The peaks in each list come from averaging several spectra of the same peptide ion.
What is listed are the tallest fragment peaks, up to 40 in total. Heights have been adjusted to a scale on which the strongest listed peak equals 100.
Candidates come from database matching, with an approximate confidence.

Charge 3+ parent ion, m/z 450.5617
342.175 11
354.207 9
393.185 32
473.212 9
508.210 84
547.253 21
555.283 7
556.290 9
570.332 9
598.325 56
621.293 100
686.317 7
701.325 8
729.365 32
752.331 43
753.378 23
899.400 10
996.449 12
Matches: {"AGKPPFMLDMSR": "very high"}
Chemical formula: C59H96N16O16S2 | Calculated monoisotopic mass: 1348.6632 Da | Intensity explained: 91% | Order not shown by the fragments: A1-K3, M10-R12
Fragment ions: 393.19 y3, 508.21 y4, 621.29 y5, 752.33 y6, 899.40 y7, 996.45 y8, 547.25 y9 2+, 354.21 b4, 598.33 b6, 729.37 b7, 570.33 a6, 342.18 internal-PPF, 473.21 internal-PPFM, 701.33 internal-PPFMLD

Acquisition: Biological source: Zea mays. Fragmentation: CID.